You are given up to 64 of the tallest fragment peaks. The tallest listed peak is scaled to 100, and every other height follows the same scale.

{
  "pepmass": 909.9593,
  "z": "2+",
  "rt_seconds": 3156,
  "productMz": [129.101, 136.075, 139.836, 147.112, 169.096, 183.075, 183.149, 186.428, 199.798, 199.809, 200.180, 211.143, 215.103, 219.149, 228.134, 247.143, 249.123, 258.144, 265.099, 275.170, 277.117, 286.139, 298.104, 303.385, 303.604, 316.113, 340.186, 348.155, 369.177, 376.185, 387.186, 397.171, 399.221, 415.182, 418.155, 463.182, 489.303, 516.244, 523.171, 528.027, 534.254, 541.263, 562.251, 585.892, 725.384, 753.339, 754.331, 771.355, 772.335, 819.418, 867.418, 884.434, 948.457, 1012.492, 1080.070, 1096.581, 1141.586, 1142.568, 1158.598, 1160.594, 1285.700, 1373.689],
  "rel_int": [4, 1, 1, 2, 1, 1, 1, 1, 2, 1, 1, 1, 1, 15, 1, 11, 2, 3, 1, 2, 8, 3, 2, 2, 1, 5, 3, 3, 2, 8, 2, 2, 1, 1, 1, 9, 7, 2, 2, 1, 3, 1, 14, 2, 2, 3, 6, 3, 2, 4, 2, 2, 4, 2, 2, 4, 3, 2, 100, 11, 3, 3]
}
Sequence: VFEADVPLENSETIQK (confidence 99%)
Modified residues: none
Chemical formula: C80H127N19O29
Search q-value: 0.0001
Measured neutral mass: 1817.904 Da
Assigned peaks:
y(1)-H2O	129.101
y(1)	147.112
int. PL-CO	183.149
int. PL	211.143
int. DV	215.103
a(2)	219.149
b(2)	247.143
int. FE-CO	249.123
y(2)-NH3	258.144
y(2)	275.170
int. FE	277.117
int. ADV	286.139
int. EAD-H2O	298.104
int. EAD	316.113
int. PLE	340.186
int. FEA	348.155
b(3)	376.185
int. EADV	415.182
int. FEAD	463.182
y(4)	489.303
a(5)	534.254
int. PLENS	541.263
b(5)	562.251
y(7)	819.418
y(8)	948.457
y(10)	1158.598

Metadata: Sample origin: Schistosoma mansoni. Dissected worm fragments were sonicated, denatured with RapiGest, reduced, alkylated and trypsin-digested; 700 ng of peptides per run were separated over a 90 min gradient on a Q Exactive HF in positive mode with Top16 DDA. Sample conditions: material: esophageal fragment of adult worm; time: adult, 45 days after mouse infection. The enzyme used for digestion was trypsin. The experiment used Q Exactive HF as its mass spectrometer.